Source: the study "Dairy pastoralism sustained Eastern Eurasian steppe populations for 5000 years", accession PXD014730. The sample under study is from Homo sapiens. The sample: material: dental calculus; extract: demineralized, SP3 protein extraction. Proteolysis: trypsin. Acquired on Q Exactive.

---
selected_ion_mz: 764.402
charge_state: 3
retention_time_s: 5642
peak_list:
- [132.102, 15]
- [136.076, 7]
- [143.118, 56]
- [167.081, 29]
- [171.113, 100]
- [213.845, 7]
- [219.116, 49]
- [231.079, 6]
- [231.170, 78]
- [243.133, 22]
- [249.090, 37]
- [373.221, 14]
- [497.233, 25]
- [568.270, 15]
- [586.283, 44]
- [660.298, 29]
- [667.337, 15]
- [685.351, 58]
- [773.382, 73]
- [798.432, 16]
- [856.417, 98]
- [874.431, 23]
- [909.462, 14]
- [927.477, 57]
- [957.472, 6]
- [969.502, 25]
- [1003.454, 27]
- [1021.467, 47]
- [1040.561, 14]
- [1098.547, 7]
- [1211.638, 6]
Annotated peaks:
132.102 y1
231.170 y2
171.113 b2
586.283 b6
685.351 b7
798.432 b8
927.477 b9
1040.561 b10
568.270 b6-H2O
667.337 b7-H2O
909.462 b9-H2O
143.118 a2
231.079 int TM[+15.9949]-H2O
243.133 int LE
249.090 int TM[+15.9949]
373.221 int PFK
660.298 int PFKGDD
Candidate sequences:
1. VAEGTQVLELPFKGDDITM[+15.9949]VL: about even, 50%
2. VAEGTQVLELP[+15.9949]FKGDDITMVL: about even, 40%
Positional isomers that this scan does not fully resolve.
Protein: Antithrombin-III (SERPINC1, P01008)
Protein's organism: Homo sapiens